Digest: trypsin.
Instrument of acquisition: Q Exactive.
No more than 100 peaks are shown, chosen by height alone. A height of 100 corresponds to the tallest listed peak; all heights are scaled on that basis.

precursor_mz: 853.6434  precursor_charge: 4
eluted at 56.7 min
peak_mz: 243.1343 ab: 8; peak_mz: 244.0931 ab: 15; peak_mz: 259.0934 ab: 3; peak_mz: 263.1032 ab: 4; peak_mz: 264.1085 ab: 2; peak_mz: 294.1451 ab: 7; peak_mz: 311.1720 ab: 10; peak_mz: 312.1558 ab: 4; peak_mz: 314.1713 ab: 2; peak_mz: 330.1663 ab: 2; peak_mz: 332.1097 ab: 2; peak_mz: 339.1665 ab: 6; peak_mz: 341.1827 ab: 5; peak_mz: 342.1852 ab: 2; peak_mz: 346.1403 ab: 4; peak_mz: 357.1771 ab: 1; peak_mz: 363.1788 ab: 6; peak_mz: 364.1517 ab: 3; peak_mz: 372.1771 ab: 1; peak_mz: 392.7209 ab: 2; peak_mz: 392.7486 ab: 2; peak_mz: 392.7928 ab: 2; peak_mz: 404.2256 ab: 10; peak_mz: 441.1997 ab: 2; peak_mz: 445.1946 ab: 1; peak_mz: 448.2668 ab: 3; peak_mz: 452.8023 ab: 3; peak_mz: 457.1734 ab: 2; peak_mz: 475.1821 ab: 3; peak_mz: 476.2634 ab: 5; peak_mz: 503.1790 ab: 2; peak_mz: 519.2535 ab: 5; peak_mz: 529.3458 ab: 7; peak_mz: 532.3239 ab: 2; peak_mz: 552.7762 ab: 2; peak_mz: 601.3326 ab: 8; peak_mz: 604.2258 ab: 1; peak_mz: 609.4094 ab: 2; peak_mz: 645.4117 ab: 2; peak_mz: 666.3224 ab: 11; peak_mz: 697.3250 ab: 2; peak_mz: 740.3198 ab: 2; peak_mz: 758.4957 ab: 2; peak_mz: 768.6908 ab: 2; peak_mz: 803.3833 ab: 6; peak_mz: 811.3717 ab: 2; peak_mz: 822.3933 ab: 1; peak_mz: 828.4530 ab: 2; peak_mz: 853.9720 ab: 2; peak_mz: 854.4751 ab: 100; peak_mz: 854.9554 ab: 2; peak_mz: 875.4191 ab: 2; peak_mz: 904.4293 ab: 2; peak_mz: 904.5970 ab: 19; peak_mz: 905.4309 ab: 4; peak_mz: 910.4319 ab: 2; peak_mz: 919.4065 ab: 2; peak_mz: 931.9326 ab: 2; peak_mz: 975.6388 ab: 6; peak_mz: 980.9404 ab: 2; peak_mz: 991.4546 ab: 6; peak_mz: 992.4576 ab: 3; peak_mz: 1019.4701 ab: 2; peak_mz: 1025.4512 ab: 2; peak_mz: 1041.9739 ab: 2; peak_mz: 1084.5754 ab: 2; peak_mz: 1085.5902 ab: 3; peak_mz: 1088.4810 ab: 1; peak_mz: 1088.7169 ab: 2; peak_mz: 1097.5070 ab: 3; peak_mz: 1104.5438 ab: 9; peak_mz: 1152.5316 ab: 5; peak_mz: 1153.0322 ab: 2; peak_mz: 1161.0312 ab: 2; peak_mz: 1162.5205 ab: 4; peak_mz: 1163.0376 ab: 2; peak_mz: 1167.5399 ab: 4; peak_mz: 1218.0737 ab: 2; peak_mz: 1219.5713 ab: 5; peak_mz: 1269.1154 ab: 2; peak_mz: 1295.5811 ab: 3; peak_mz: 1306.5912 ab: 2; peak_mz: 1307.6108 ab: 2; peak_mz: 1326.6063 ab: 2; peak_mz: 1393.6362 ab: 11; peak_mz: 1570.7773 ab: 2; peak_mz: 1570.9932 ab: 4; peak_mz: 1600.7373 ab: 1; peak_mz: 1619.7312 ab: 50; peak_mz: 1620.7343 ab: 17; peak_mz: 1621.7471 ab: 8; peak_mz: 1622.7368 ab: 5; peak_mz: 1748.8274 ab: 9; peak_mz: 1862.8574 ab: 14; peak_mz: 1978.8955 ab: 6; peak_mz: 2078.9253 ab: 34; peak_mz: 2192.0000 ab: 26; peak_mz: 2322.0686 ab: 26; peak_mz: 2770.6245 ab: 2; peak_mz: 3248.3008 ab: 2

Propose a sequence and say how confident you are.
ENIEEFDTIEITDDKPESSDLSTHFDTQR [firm]

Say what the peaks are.
int(IE) = 243.1343 | b2 = 244.0931 | int(EE) = 259.0934 | int(FD) = 263.1032 | int(FD)+i = 264.1085 | int(DTI-H2O) = 312.1558 | int(DTI) = 330.1663 | int(TDD) = 332.1097 | b3-H2O = 339.1665 | int(DKP) = 341.1827 | int(DKP)+i = 342.1852 | int(FDT-H2O) = 346.1403 | b3 = 357.1771 | int(FDT) = 364.1517 | int(IEE) = 372.1771 | y3 = 404.2256 | int(ITDD) = 445.1946 | y4 = 519.2535 | y9^2 = 552.7762 | y5 = 666.3224 | y12^2 = 697.3250 | y6 = 803.3833 | y7 = 904.4293 | y16^2 = 931.9326 | y8 = 991.4546 | y8+i = 992.4576 | b19-NH3^2 = 1088.4810 | y9 = 1104.5438 | y20^2 = 1161.0312 | y10 = 1219.5713 | y12 = 1393.6362 | y14 = 1619.7312 | y14+i = 1620.7343 | y14+2i = 1621.7471 | y14+3i = 1622.7368 | y16 = 1862.8574 | y18 = 2078.9253 | y19 = 2192.0000

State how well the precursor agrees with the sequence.
Since the calculated m/z is 853.6391, the error works out to +5.0 ppm.